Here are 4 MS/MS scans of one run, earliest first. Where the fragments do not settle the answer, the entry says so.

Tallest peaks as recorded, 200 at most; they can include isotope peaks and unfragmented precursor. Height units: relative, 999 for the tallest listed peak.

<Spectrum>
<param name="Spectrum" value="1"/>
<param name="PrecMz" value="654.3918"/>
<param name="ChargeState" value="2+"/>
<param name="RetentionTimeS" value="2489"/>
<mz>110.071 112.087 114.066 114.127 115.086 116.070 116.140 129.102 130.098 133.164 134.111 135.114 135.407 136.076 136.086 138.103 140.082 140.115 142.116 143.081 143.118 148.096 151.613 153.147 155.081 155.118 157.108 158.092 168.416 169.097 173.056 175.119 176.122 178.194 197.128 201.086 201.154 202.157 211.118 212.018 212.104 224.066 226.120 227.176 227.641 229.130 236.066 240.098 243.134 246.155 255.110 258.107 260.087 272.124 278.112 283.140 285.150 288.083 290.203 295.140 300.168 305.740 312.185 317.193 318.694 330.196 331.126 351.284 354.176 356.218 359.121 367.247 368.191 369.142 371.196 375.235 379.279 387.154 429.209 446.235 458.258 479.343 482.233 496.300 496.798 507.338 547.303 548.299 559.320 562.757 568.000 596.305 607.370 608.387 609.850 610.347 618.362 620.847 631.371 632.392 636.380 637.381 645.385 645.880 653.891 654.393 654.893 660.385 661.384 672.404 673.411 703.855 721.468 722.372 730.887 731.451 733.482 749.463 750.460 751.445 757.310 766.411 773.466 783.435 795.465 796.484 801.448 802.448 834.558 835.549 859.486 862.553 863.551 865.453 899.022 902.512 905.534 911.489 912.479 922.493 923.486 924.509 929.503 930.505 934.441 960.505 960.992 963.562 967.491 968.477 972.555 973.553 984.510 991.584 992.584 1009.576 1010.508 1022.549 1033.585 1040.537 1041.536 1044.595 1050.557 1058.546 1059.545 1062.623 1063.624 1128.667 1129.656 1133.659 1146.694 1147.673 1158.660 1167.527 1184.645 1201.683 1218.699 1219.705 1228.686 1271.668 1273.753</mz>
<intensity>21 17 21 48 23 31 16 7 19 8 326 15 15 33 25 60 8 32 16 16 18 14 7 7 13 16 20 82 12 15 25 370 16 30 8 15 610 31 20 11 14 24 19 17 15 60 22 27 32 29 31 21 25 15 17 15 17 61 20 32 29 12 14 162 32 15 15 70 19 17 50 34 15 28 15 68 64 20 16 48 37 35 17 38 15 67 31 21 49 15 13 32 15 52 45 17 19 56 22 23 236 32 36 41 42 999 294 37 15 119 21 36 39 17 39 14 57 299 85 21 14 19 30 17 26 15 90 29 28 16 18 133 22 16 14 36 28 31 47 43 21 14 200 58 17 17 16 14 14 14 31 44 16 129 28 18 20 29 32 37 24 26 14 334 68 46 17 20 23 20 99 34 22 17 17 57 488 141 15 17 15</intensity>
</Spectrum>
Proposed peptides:
  [Dimethyl:2H(4)]-GK[Dimethyl:2H(4)]EQELLEAAR	highly likely, 90%
PTMs: a deuterated dimethyl label on the N-terminus and a deuterated dimethyl label on K2
Monoisotopic mass: 1306.7696 Da
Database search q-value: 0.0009
Measured neutral mass: 1306.769 Da
Fragment annotation:
175.12 y1 +R
246.16 y2 +A
317.19 y3 +A
446.24 y4 +E
559.32 y5 +L
672.40 y6 +L
801.45 y7 +E
929.50 y8 +Q
1058.55 y9 +E
1218.70 y10 +K[Dimethyl:2H(4)]
609.85 y10²⁺
379.28 b3 +[Dimethyl:2H(4)]-GK[Dimethyl:2H(4)]E
507.34 b4 +Q
636.38 b5 +E
318.69 b5²⁺
749.46 b6 +L
375.24 b6²⁺
862.55 b7 +L
991.58 b8 +E
496.30 b8²⁺
1062.62 b9 +A
1133.66 b10 +A
157.11 y1-H2O
158.09 y1-NH3
229.13 y2-NH3
300.17 y3-NH3
429.21 y4-NH3
783.44 y7-H2O
911.49 y8-H2O
912.48 y8-NH3
1040.54 y9-H2O
1201.68 y10-NH3
731.45 b6-H2O
351.28 a3
479.34 a4
608.39 a5
721.47 a6
834.56 a7
645.39 precursor-H2O²⁺
645.88 precursor-NH3²⁺
654.39 precursor²⁺
115.09 AA-CO internal
143.08 AA internal
201.09 EA internal
227.18 LL internal
240.10 EQ-H2O internal
243.13 EL internal
258.11 EQ internal
272.12 EAA internal
290.20 K[Dimethyl:2H(4)]E internal
356.22 ELL internal
369.14 EQE-H2O internal
387.15 EQE internal
547.30 K[Dimethyl:2H(4)]EQE internal
112.09 Imm-R-NH3
176.12 y1 iso1
496.80 b8²⁺ iso1
610.35 y10²⁺ iso1
637.38 b5 iso1
654.89 precursor²⁺ iso1
673.41 y6 iso1
750.46 b6 iso1
802.45 y7 iso1
863.55 b7 iso1
930.51 y8 iso1
992.58 b8 iso1
1041.54 y9-H2O iso1
1059.55 y9 iso1
1063.62 b9 iso1
1219.71 y10 iso1

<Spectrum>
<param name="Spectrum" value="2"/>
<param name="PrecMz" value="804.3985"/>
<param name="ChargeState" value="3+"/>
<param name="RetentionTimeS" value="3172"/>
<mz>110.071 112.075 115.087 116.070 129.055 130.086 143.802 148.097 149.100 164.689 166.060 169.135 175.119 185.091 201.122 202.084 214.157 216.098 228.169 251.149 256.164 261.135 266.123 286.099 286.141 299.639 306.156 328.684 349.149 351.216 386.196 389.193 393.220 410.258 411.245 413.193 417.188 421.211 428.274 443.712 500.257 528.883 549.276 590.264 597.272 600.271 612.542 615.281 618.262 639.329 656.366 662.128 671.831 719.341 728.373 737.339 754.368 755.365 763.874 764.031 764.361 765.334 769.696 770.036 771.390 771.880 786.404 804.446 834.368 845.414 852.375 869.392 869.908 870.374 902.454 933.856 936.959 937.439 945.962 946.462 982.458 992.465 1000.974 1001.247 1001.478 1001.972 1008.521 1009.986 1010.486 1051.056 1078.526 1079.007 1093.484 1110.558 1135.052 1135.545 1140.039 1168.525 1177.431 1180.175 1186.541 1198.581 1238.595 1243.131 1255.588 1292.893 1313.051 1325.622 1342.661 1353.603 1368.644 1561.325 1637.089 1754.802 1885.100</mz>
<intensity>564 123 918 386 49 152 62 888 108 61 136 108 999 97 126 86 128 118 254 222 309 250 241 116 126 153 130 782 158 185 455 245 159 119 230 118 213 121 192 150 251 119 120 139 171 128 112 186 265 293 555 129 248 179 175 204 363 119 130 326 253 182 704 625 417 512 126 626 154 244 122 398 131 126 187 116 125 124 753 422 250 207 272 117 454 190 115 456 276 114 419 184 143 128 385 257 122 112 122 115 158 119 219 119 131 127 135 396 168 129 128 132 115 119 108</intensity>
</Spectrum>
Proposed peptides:
  [Dimethyl]-NLHQSNFSLSGAQIDDNNPRR	highly likely, 90%
PTMs: dimethylation on the N-terminus
Monoisotopic mass: 2410.1738 Da
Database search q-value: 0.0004
Protein: Dihydropyrimidinase-related protein 1 (Crmp1, P97427)
Position in protein: 533-553
Taxon: Mus musculus
Measured neutral mass: 2410.174 Da
Fragment annotation:
175.12 y1 +R
428.27 y3 +PR
656.37 y5 +NN
328.68 y5²⁺
771.39 y6 +D
386.20 y6²⁺
443.71 y7²⁺ +D
500.26 y8²⁺ +I
1198.58 y10 +AQ
1342.66 y12 +SG
671.83 y12²⁺
728.37 y13²⁺ +L
771.88 y14²⁺ +S
845.41 y15²⁺ +F
902.45 y16²⁺ +N
945.96 y17²⁺ +S
1009.99 y18²⁺ +Q
1078.53 y19²⁺ +H
1135.05 y20²⁺ +L
256.16 b2 +[Dimethyl]-NL
393.22 b3 +H
992.47 b18²⁺
411.25 y3-NH3
639.33 y5-NH3
754.37 y6-NH3
869.39 y7-NH3
982.46 y8-NH3
1238.60 y11-NH3
1325.62 y12-NH3
936.96 y17-H2O²⁺
937.44 y17-NH3²⁺
1000.97 y18-H2O²⁺
1001.48 y18-NH3²⁺
869.91 b16-NH3²⁺
115.09 a1
228.17 a2
201.12 SL internal
202.08 SN internal
216.10 QS internal
251.15 LH internal
266.12 HQ internal
349.15 SNF internal
110.07 Imm-H
755.37 y6-NH3 iso1
946.46 y17²⁺ iso1
1001.97 y18-NH3²⁺ iso1
1010.49 y18²⁺ iso1
1135.55 y20²⁺ iso1

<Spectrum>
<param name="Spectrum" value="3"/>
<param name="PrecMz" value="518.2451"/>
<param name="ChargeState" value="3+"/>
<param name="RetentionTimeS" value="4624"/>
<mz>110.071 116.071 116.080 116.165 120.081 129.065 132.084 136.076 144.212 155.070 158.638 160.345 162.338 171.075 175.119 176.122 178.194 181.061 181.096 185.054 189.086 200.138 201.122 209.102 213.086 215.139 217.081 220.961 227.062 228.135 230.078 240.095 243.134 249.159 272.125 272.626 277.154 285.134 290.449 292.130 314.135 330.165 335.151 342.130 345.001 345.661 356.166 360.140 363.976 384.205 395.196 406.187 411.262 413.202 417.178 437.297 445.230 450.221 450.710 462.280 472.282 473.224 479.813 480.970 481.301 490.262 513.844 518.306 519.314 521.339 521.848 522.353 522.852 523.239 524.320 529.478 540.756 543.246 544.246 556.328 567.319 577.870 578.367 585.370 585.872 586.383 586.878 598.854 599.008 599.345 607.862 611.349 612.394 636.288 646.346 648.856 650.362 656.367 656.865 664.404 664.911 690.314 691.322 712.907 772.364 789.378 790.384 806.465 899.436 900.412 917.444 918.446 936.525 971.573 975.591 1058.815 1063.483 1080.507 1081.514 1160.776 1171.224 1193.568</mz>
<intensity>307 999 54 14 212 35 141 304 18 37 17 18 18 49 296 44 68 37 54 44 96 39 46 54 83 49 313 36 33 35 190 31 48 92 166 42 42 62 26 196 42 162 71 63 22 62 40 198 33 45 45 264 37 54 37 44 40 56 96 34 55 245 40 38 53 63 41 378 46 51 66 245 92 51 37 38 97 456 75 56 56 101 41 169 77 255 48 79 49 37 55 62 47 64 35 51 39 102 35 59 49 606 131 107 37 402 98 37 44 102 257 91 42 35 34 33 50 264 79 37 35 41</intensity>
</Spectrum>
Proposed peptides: no reliable match
Measured neutral mass: 1551.713 Da

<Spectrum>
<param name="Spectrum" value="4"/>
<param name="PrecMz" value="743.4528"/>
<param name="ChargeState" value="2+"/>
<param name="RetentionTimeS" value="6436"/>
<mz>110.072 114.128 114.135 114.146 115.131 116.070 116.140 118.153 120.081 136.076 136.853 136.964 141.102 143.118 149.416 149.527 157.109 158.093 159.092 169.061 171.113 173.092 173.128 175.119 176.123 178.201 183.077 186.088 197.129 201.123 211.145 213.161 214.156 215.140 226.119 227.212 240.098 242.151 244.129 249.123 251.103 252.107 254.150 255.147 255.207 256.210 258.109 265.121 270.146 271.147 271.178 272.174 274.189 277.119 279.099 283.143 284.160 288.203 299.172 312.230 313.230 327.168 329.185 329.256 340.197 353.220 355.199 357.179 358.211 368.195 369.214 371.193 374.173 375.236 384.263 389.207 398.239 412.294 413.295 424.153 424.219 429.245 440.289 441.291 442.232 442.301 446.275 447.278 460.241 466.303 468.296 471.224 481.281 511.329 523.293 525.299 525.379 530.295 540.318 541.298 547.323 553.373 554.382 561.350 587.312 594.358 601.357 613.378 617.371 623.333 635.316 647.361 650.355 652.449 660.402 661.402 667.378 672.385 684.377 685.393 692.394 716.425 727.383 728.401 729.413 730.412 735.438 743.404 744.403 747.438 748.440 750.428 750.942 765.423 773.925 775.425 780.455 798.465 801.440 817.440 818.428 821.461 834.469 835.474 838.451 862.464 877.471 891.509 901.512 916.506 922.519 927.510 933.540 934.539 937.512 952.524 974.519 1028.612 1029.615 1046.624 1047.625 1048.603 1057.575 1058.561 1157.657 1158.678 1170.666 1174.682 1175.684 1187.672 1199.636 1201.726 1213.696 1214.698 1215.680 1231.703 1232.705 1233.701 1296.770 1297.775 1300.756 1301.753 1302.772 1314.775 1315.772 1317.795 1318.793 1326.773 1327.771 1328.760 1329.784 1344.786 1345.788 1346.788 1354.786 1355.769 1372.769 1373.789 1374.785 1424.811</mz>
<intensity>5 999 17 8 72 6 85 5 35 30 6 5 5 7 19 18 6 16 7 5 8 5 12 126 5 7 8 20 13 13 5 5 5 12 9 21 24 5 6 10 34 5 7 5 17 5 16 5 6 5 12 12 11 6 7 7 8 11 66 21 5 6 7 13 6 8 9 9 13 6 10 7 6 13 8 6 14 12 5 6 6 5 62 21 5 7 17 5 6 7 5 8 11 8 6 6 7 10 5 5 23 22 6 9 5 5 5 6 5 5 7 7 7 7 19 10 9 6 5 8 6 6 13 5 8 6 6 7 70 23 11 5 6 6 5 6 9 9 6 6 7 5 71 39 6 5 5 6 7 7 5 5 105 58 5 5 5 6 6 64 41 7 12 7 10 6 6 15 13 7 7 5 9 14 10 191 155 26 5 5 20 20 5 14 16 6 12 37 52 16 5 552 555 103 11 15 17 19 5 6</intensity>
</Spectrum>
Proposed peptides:
  [Dimethyl]-LIGQIVSSITASLR	highly likely, 90%
PTMs: dimethylation on the N-terminus
Monoisotopic mass: 1484.8926 Da
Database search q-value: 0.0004
Measured neutral mass: 1484.891 Da
Fragment annotation:
175.12 y1 +R
288.20 y2 +L
375.24 y3 +S
446.28 y4 +A
547.32 y5 +T
660.40 y6 +I
747.44 y7 +S
834.47 y8 +S
933.54 y9 +V
1046.62 y10 +I
1174.68 y11 +Q
1231.70 y12 +G
1344.79 y13 +I
255.21 b2 +[Dimethyl]-LI
312.23 b3 +G
440.29 b4 +Q
553.37 b5 +I
157.11 y1-H2O
158.09 y1-NH3
271.18 y2-NH3
358.21 y3-NH3
429.25 y4-NH3
530.30 y5-NH3
817.44 y8-NH3
916.51 y9-NH3
1028.61 y10-H2O
1157.66 y11-NH3
1213.70 y12-H2O
1326.77 y13-H2O
1327.77 y13-NH3
114.13 a1
227.21 a2
412.29 a4
525.38 a5
143.12 IG-CO internal
171.11 IG internal
173.09 TA internal
173.13 SI-CO internal
186.09 GQ internal
197.13 IT-H2O internal
201.12 SI internal
213.16 IV internal
214.16 QI-CO internal
215.14 IT internal
242.15 QI internal
299.17 IGQ internal
389.21 SSIT internal
398.24 GQIV internal
115.13 a1 iso1
176.12 y1 iso1
256.21 b2 iso1
313.23 b3 iso1
413.30 a4 iso1
441.29 b4 iso1
447.28 y4 iso1
554.38 b5 iso1
661.40 y6 iso1
748.44 y7 iso1
835.47 y8 iso1
934.54 y9 iso1
1029.62 y10-H2O iso1
1047.63 y10 iso1
1175.68 y11 iso1
1232.71 y12 iso1
1233.70 y12 iso2
1345.79 y13 iso1
1346.79 y13 iso2

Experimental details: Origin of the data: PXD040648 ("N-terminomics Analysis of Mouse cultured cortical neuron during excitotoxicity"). Sample species: Mus musculus. Conditions of this sample: strain: C57BL/6; material: primary cortical neurons (embryonic, 7 days in vitro); medium: neurobasal medium with B27; extract: N-terminal peptide enrichment (TAILS); fraction: fraction 2. The sample was digested using trypsin. Run on LTQ Orbitrap, fragmented with HCD.